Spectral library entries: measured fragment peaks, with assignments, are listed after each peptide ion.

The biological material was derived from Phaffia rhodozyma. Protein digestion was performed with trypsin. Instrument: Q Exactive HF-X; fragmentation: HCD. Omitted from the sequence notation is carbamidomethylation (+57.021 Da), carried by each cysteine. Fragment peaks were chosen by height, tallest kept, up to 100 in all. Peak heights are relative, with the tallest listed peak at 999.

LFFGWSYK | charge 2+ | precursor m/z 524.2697
BEGIN PEAKS
• 120.081; 953 <immonium F>
• 129.102; 87 <y1-H2O>
• 130.065; 24
• 130.086; 42 <y1-NH3>
• 133.086; 10
• 136.076; 32 <immonium Y>
• 140.143; 20
• 147.113; 110 <y1>
• 159.092; 163 <immonium W>
• 167.055; 10
• 177.102; 11 <internal-FG-CO>
• 178.678; 10
• 184.073; 99
• 199.180; 13
• 205.097; 29 <internal-FG>
• 216.113; 11 <internal-GW-CO>
• 223.107; 25 <internal-SY-CO>
• 228.178; 24
• 233.155; 20
• 233.165; 999 <a2>
• 244.108; 42 <internal-GW>
• 246.188; 23
• 248.160; 10
• 250.119; 15
• 251.102; 14 <internal-SY>
• 257.092; 12
• 261.160; 227 <b2>
• 267.149; 67 <internal-FF-CO>
• 273.185; 20
• 274.119; 21 <internal-WS>
• 292.165; 33 <y2-H2O>
• 294.181; 14
• 295.144; 32 <internal-FF>
• 310.176; 178 <y2>
• 313.129; 26 <internal-GWS-H2O>
• 323.139; 13
• 331.140; 51 <internal-GWS>
• 343.140; 14
• 347.222; 28
• 352.166; 21 <internal-FFG>
• 359.028; 138
• 361.151; 12
• 361.245; 11
• 365.232; 71
• 379.198; 20 <y3-H2O>
• 380.160; 13
• 383.206; 29
• 383.239; 16
• 391.176; 59 <internal-FGW>
• 391.234; 40
• 392.160; 14
• 394.193; 15 <y6^2>
• 397.208; 285 <y3>
• 419.171; 10 <internal-WSY-H2O>
• 427.187; 36
• 429.088; 38
• 433.187; 12
• 437.181; 35 <internal-WSY>
• 445.196; 22
• 450.213; 12
• 455.193; 13
• 460.197; 59
• 466.210; 10
• 470.230; 27
• 476.193; 23
• 478.207; 64 <internal-FGWS>
• 488.241; 82
• 494.204; 11 <internal-GWSY>
• 506.250; 15
• 509.217; 25
• 510.251; 12
• 577.314; 16
• 578.243; 12
• 579.577; 10
• 583.287; 98 <y4>
• 595.265; 21
• 596.248; 20
• 613.277; 34
• 622.298; 10 <y5-H2O>
• 623.257; 21
• 625.275; 13
• 640.308; 342 <y5>
• 715.120; 10
• 715.380; 13
• 715.645; 10
• 763.438; 21
• 769.366; 36 <y6-H2O>
• 787.377; 865 <y6>
• 905.174; 14
• 905.552; 12
• 934.445; 245 <y7>
END PEAKS
P(correct): 0.99

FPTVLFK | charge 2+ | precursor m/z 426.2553
BEGIN PEAKS
• 110.071; 95
• 120.081; 999 <immonium F>
• 120.086; 18
• 129.102; 169 <y1-H2O>
• 130.065; 29
• 130.086; 86 <y1-NH3>
• 136.076; 15
• 140.143; 71
• 144.623; 17
• 147.113; 199 <y1>
• 156.077; 14
• 157.133; 20
• 159.092; 21
• 171.113; 33 <internal-PT-CO>
• 173.129; 30 <internal-TV-CO>
• 175.119; 60
• 178.391; 15
• 181.097; 34 <internal-PT-H2O>
• 184.073; 210
• 185.129; 31
• 199.107; 60 <internal-PT>
• 200.051; 14
• 201.123; 49 <internal-TV>
• 213.160; 19 <internal-VL>
• 214.119; 16
• 217.133; 96 <a2>
• 219.149; 24
• 221.128; 64
• 223.156; 39
• 225.749; 15
• 225.884; 15
• 225.978; 17
• 233.164; 25
• 245.129; 61 <b2>
• 249.124; 18
• 251.151; 44
• 256.165; 25
• 256.949; 14
• 260.140; 21
• 276.170; 22 <y2-H2O>
• 278.154; 43
• 280.165; 52 <internal-PTV-H2O>
• 285.135; 17
• 286.189; 23
• 294.181; 151 <y2>
• 294.951; 18
• 295.548; 17
• 298.176; 100 <internal-PTV>
• 302.311; 25
• 314.208; 45 <internal-TVL>
• 319.211; 29
• 328.165; 17 <b3-H2O>
• 342.108; 14
• 349.191; 40
• 352.720; 496 <y6^2>
• 359.723; 17
• 375.236; 15
• 383.267; 34
• 387.274; 15
• 389.183; 15
• 401.479; 15
• 401.702; 15
• 402.358; 19
• 403.246; 31
• 407.265; 116 <y3>
• 408.323; 18
• 411.259; 75 <internal-PTVL>
• 462.274; 36
• 477.339; 16
• 478.055; 18
• 478.772; 15
• 488.320; 17 <y4-H2O>
• 489.322; 24
• 500.354; 18
• 506.334; 110 <y4>
• 530.332; 29 <a5>
• 533.313; 36
• 540.318; 27 <b5-H2O>
• 558.330; 26 <b5>
• 566.339; 36
• 571.372; 50
• 578.526; 15
• 579.217; 20
• 579.440; 18
• 589.371; 22 <y5-H2O>
• 599.366; 80
• 600.382; 37
• 601.400; 17
• 602.406; 48
• 607.381; 280 <y5>
• 617.367; 38
• 686.423; 22 <y6-H2O>
• 704.433; 247 <y6>
• 713.097; 17
• 713.466; 24
• 715.173; 19
• 746.434; 30
• 789.477; 20
• 817.473; 21
• 854.527; 14
END PEAKS
P(correct): 0.99

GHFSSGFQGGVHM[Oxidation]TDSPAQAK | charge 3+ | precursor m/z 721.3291
BEGIN PEAKS
• 110.072; 105 <immonium H>
• 119.380; 20
• 120.081; 42 <immonium F>
• 122.071; 46
• 129.102; 122 <y1-H2O>
• 130.086; 38 <y1-NH3>
• 131.159; 20
• 136.076; 69
• 147.113; 100 <y1>
• 150.066; 53
• 160.424; 20
• 167.093; 203 <a2>
• 175.119; 33
• 178.061; 207
• 186.087; 19 <internal-QG>
• 189.087; 22
• 195.088; 999 <b2>
• 198.087; 20
• 199.965; 19
• 216.969; 53
• 218.150; 129 <y2>
• 256.935; 19
• 260.123; 20
• 297.156; 39 <internal-PAQ>
• 314.161; 20 <a3>
• 324.144; 67 <b3-H2O>
• 328.197; 23 <y3-H2O>
• 329.181; 40 <y3-NH3>
• 342.156; 267 <b3>
• 342.232; 20
• 346.208; 42 <y3>
• 368.191; 19 <internal-PAQA>
• 370.232; 31
• 397.753; 23
• 402.203; 20
• 402.233; 77
• 411.177; 21 <b4-H2O>
• 429.186; 44 <b4>
• 445.241; 72
• 498.209; 34 <b5-H2O>
• 514.297; 63 <y5>
• 519.254; 25 <y10-CH4SO^2>
• 551.253; 41 <y10^2>
• 573.240; 19 <b6>
• 578.230; 19
• 579.383; 22
• 599.772; 32 <b12^2>
• 601.330; 113 <y6>
• 658.228; 19
• 681.331; 27
• 688.315; 56
• 699.993; 52 <precursor-CH4SO^3>
• 702.317; 19 <y20^3>
• 709.649; 88
• 712.828; 43 <y14-H2O^2>
• 713.314; 25
• 713.638; 19
• 714.658; 21
• 715.150; 19
• 716.355; 35 <y7>
• 781.824; 20
• 791.881; 20 <y16-CH4SO^2>
• 793.340; 21
• 795.372; 22 <y15^2>
• 815.838; 24 <b16-H2O^2>
• 817.402; 73 <y8>
• 823.882; 35 <y16^2>
• 824.841; 37 <b16^2>
• 835.398; 27 <y17-CH4SO^2>
• 857.386; 20
• 867.391; 47 <y17^2>
• 878.916; 85 <y18-CH4SO^2>
• 879.419; 101 <y18-CH4SO^2+i>
• 900.439; 51 <y9-CH4SO>
• 902.751; 22
• 904.209; 20
• 904.593; 20
• 909.398; 21
• 910.914; 85 <y18^2>
• 911.415; 113 <y18^2+i>
• 943.944; 33
• 950.539; 39
• 952.449; 122 <y19-CH4SO^2>
• 962.412; 23 <b10>
• 964.438; 45 <y9>
• 975.936; 20 <y19-NH3^2>
• 984.447; 127 <y19^2>
• 1033.478; 25
• 1037.498; 47 <y10-CH4SO>
• 1084.594; 19
• 1101.497; 44 <y10>
• 1178.354; 19
• 1178.487; 19
• 1181.235; 19
• 1181.691; 26
• 1314.607; 20 <y13>
• 1454.124; 20
• 1603.648; 21
• 1607.093; 20
• 1607.999; 26
END PEAKS
P(correct): 0.99

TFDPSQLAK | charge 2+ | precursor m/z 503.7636
BEGIN PEAKS
• 110.071; 39
• 113.071; 53
• 120.081; 91 <immonium F>
• 129.102; 43 <y1-H2O>
• 130.086; 26 <y1-NH3>
• 136.076; 15
• 140.143; 13
• 141.102; 11
• 147.065; 14
• 147.113; 26 <y1>
• 149.045; 143
• 150.044; 17
• 150.055; 35
• 151.063; 30
• 157.097; 29
• 159.091; 17
• 160.112; 11
• 161.074; 23
• 167.055; 488
• 167.081; 11
• 168.055; 46
• 173.092; 11
• 173.128; 33
• 175.119; 49
• 176.107; 13
• 177.102; 19
• 185.092; 30
• 187.144; 16
• 189.069; 14
• 199.180; 12
• 201.123; 20 <y2-NH3>
• 203.102; 19
• 214.053; 72
• 218.150; 29 <y2>
• 221.084; 24
• 221.128; 543 <a2>
• 235.107; 11
• 239.095; 150
• 240.095; 37
• 246.156; 17
• 249.090; 54
• 249.123; 97 <b2>
• 262.151; 32
• 263.102; 25
• 281.050; 90
• 283.030; 18
• 286.139; 10
• 295.138; 19 <internal-PSQ-H2O>
• 299.061; 999
• 313.150; 46 <internal-PSQ>
• 322.192; 36 <y6^2>
• 326.964; 18
• 331.233; 28 <y3>
• 341.017; 14
• 341.218; 44
• 344.976; 271
• 346.140; 13 <b3-H2O>
• 350.137; 12
• 359.028; 182
• 359.240; 26
• 364.150; 41 <b3>
• 398.240; 11
• 410.167; 11
• 415.036; 249
• 426.234; 39 <internal-PSQL>
• 428.177; 30 <internal-DPSQ>
• 433.047; 12
• 434.047; 14
• 440.275; 11
• 449.279; 14
• 471.292; 11
• 472.324; 40
• 485.293; 11
• 497.272; 21 <internal-PSQLA>
• 541.260; 32
• 546.325; 30 <y5>
• 555.357; 14
• 585.408; 53
• 612.298; 21
• 639.359; 15
• 643.377; 311 <y6>
• 656.445; 61
• 739.480; 18
• 757.492; 155
• 758.405; 143 <y7>
• 805.411; 11
END PEAKS
P(correct): 0.99

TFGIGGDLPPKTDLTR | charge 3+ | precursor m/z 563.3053
BEGIN PEAKS
• 110.071; 154
• 116.071; 29
• 120.081; 421 <immonium F>
• 129.102; 163
• 136.076; 128
• 143.081; 50
• 143.118; 182 <internal-GI-CO>
• 147.113; 68
• 156.076; 42
• 159.092; 76
• 159.113; 62
• 161.092; 71
• 167.055; 68
• 171.076; 25
• 171.113; 66 <internal-GI>
• 175.119; 68 <y1>
• 176.107; 37
• 177.102; 60 <internal-FG-CO>
• 183.149; 92 <internal-LP-CO>
• 186.087; 78
• 189.087; 55
• 191.118; 53
• 205.097; 24 <internal-FG>
• 211.144; 55 <internal-LP>
• 212.103; 29
• 215.139; 31 <internal-LT>
• 216.736; 25
• 217.450; 26
• 219.112; 41
• 219.149; 38
• 221.128; 999 <a2>
• 226.154; 31 <internal-PK>
• 229.118; 29 <internal-DL>
• 230.077; 63 <internal-GGD>
• 235.119; 26
• 244.166; 69
• 249.123; 179 <b2>
• 249.159; 26
• 257.124; 102
• 270.145; 38
• 288.134; 32 <b3-H2O>
• 306.144; 164 <b3>
• 311.171; 52
• 315.166; 40
• 323.208; 44 <internal-PPK>
• 341.218; 182
• 343.162; 58 <internal-IGGD>
• 354.177; 43
• 356.193; 32
• 382.172; 51
• 389.250; 96 <y3>
• 391.233; 27
• 400.181; 96
• 410.238; 26
• 415.738; 65 <y7^2>
• 460.287; 42
• 462.274; 26
• 464.266; 492 <y8^2>
• 475.002; 54
• 485.271; 29
• 492.222; 77
• 513.267; 31
• 520.809; 95 <y9^2>
• 539.279; 26 <internal-PPKTD>
• 547.297; 34
• 554.274; 49
• 555.269; 24
• 559.356; 62
• 571.300; 57
• 605.326; 62 <y5>
• 607.333; 31
• 625.318; 26
• 635.343; 181 <y12^2>
• 640.324; 28
• 658.332; 96
• 672.440; 112
• 691.883; 29 <y13^2>
• 692.387; 31 <y13^2+i>
• 694.825; 25
• 710.336; 25
• 712.346; 25
• 713.388; 24
• 717.403; 36
• 720.396; 315 <y14^2>
• 757.395; 51 <b15^2>
• 767.722; 41
• 771.508; 188
• 773.302; 70
• 830.473; 185 <y7>
• 870.573; 44
• 880.466; 24
• 898.432; 32
• 922.424; 27
• 927.526; 430 <y8>
• 933.514; 33
• 941.612; 40
• 983.439; 40
• 1013.456; 27
• 1040.609; 37 <y9>
• 1269.679; 33 <y12>
END PEAKS
P(correct): 0.99